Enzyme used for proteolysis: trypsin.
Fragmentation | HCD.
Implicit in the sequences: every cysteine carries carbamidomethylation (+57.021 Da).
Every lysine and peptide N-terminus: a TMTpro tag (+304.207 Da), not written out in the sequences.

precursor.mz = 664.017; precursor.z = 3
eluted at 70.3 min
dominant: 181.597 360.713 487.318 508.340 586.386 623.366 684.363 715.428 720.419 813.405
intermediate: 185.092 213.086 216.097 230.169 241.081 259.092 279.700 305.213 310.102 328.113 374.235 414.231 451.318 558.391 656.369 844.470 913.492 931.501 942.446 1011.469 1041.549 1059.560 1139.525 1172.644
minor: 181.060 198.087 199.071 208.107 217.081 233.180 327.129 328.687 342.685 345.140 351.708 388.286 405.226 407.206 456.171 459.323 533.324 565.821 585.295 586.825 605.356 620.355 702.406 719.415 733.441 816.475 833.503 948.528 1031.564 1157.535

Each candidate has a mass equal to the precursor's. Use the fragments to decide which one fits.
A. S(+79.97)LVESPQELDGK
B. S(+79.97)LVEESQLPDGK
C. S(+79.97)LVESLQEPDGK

B = S(+79.97)LVEESQLPDGK.

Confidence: 0.99
Fragment matches:
ion	m/z
int(PD-CO)	185.092
int(SQ-H2O)	198.087
int(ES-H2O)	199.071
int(PD)	213.086
int(SQ)	216.097
int(ES)	217.081
int(EE-H2O)	241.081
int(EE)	259.092
intact tag	305.213
int(ESQ-H2O)	327.129
int(ESQ)	345.140
y(4)-H2O 2+	351.708
y(4) 2+	360.713
y(1)	451.318
b(2)-H3PO4	487.318
y(2)	508.340
b(2)	585.295
b(3)-H3PO4	586.386
y(3)-H2O	605.356
y(3)	623.366
a(3)	656.369
b(3)	684.363
y(4)-H2O	702.406
b(4)-H3PO4	715.428
y(4)	720.419
b(4)	813.405
y(5)-NH3	816.475
y(5)	833.503
b(5)-H3PO4	844.470
b(6)-H3PO4	931.501
b(5)	942.446
b(6)-H2O	1011.469
y(7)-NH3	1031.564
b(7)-H3PO4	1059.560
b(7)-H2O	1139.525
b(7)	1157.535
b(8)-H3PO4	1172.644